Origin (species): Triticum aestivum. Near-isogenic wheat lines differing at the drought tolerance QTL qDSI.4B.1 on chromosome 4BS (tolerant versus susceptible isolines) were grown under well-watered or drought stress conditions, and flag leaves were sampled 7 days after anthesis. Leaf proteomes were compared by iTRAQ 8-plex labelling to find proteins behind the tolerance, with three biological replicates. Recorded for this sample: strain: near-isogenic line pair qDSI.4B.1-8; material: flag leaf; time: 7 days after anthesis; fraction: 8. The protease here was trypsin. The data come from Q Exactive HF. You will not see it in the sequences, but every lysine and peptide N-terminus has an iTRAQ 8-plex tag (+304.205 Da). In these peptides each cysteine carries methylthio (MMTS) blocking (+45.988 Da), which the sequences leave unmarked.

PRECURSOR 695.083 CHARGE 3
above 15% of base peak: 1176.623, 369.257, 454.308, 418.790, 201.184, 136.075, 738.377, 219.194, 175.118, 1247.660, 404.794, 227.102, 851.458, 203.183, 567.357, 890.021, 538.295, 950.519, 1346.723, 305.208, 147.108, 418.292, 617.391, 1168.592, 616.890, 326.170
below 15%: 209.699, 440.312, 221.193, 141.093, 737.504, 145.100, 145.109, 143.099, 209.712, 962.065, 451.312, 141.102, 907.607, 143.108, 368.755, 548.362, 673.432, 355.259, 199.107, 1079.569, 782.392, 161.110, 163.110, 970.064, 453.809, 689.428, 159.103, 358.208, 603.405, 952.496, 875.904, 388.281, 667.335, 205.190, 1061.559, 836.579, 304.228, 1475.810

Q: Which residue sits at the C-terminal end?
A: R, arginine.

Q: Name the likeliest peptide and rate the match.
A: KVAPEVIAEYTVR, probability 99%

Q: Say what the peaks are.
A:
  175.118 y(1)
  538.295 y(4)
  667.335 y(5)
  738.377 y(6)
  851.458 y(7)
  950.519 y(8)
  1079.569 y(9)
  1176.623 y(10)
  1247.660 y(11)
  1346.723 y(12)
  737.504 b(1)
  369.257 b(1)++
  836.579 b(2)
  418.790 b(2)++
  907.607 b(3)
  454.308 b(3)++
  567.357 b(5)++
  616.890 b(6)++
  673.432 b(7)++
  358.208 y(3)-NH3
  1061.559 y(9)-H2O
  199.107 internal PE-CO
  227.102 internal PE
  326.170 internal PEV
  136.075 Y immonium
  305.208 whole tag
  617.391 b(6)++ M+1